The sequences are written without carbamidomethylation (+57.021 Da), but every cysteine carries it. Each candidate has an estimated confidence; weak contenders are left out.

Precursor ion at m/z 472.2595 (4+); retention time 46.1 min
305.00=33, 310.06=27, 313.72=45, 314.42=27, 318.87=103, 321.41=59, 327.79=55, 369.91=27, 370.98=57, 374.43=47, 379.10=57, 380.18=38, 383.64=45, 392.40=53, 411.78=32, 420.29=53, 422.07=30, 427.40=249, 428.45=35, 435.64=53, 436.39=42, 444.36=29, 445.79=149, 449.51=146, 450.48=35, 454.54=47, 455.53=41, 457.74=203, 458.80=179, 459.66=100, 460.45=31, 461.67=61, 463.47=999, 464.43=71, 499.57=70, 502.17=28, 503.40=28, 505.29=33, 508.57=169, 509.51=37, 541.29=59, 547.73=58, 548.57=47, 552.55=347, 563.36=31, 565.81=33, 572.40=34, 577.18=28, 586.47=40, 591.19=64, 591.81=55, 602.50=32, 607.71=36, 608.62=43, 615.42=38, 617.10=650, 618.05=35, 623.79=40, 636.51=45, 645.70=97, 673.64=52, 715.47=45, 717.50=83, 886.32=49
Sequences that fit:
#1 QHSSTLESYLIKPVQR (high)
Mods: none
Precursor error: +1.7 ppm
Bond coverage: 4 of 15
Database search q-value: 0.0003
Source protein: Rho guanine nucleotide exchange factor TIAM2 (Tiam2, Q6ZPF3)
Position in protein: 1257-1272
Species: Mus musculus
Observed mass: 1885.009 Da
Fragment assignments:
305.00=33 <unknown>, 310.06=27 <unknown>, 313.72=45 <unknown>, 314.42=27 <unknown>, 318.87=103 <b(6)-H2O^2>, 321.41=59 <unknown>, 327.79=55 <unknown>, 369.91=27 <unknown>, 370.98=57 <unknown>, 374.43=47 <unknown>, 379.10=57 <unknown>, 380.18=38 <unknown>, 383.64=45 <unknown>, 392.40=53 <unknown>, 411.78=32 <unknown>, 420.29=53 <unknown>, 422.07=30 <unknown>, 427.40=249 <y(7)^2 or b(8)-NH3^2>, 428.45=35 <unknown>, 435.64=53 <unknown>, 436.39=42 <unknown>, 444.36=29 <unknown>, 445.79=149 <unknown>, 449.51=146 <y(11)^3>, 450.48=35 <unknown>, 454.54=47 <unknown>, 455.53=41 <unknown>, 457.74=203 <unknown>, 458.80=179 <unknown>, 459.66=100 <unknown>, 460.45=31 <unknown>, 461.67=61 <unknown>, 463.47=999 <b(12)^3>, 464.43=71 <unknown>, 499.57=70 <unknown>, 502.17=28 <unknown>, 503.40=28 <unknown>, 505.29=33 <unknown>, 508.57=169 <unknown>, 509.51=37 <unknown>, 541.29=59 <unknown>, 547.73=58 <unknown>, 548.57=47 <unknown>, 552.55=347 <y(9)^2>, 563.36=31 <unknown>, 565.81=33 <unknown>, 572.40=34 <unknown>, 577.18=28 <unknown>, 586.47=40 <unknown>, 591.19=64 <unknown>, 591.81=55 <unknown>, 602.50=32 <unknown>, 607.71=36 <unknown>, 608.62=43 <unknown>, 615.42=38 <unknown>, 617.10=650 <y(10)^2>, 618.05=35 <unknown>, 623.79=40 <unknown>, 636.51=45 <unknown>, 645.70=97 <unknown>, 673.64=52 <unknown>, 715.47=45 <unknown>, 717.50=83 <unknown>, 886.32=49 <unknown>

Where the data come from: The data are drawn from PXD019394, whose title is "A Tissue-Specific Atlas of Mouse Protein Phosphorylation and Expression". Biological source: Mus musculus. Sample conditions: run type: fraction series; material: brain; extract: whole proteome, in-gel tryptic digest; fraction: 6. The enzyme used for digestion was trypsin. Precursors were fragmented using CID; instrument: LTQ Orbitrap. Fragment m/z values are accurate only to about 0.5.